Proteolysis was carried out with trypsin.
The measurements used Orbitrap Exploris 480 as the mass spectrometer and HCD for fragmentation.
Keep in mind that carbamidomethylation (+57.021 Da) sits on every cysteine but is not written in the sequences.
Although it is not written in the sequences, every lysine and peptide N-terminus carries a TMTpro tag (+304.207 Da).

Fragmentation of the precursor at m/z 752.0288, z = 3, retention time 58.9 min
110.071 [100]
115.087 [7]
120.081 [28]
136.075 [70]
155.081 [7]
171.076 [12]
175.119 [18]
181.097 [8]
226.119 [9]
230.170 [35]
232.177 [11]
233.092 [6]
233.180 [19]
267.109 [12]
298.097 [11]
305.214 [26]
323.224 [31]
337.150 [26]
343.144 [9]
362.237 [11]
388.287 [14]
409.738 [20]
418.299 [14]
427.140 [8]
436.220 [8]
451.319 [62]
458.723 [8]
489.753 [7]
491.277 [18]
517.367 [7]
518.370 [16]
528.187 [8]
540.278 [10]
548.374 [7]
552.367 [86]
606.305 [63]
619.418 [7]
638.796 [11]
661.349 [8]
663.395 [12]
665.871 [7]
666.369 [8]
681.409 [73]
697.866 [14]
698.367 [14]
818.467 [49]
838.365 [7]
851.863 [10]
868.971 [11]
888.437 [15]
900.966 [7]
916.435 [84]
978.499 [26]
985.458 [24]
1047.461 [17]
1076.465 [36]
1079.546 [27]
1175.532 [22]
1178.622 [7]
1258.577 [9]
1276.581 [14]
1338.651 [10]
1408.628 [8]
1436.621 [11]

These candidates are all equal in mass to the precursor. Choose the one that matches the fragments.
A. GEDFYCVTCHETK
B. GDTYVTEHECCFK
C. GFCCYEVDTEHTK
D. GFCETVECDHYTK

GEDFYCVTCHETK, choice A.

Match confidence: 0.99
Peaks accounted for:
ion	m/z
y1	451.319
y2	552.367
y3	681.409
y4	818.467
y4++	409.738
y5	978.499
y5++	489.753
y6	1079.546
y6++	540.278
y7	1178.622
y8	1338.651
b1	362.237
b2	491.277
b3	606.305
b5	916.435
b6	1076.465
b7	1175.532
b8	1276.581
b9	1436.621
b11++	851.863
y3-H2O	663.395
b8-H2O	1258.577
a5	888.437
int(HE)	267.109
int(CH)	298.097
int(CHE)	427.140
int(TCHE)	528.187
imm H	110.071
imm F	120.081
imm Y	136.075
cleaved tag	305.214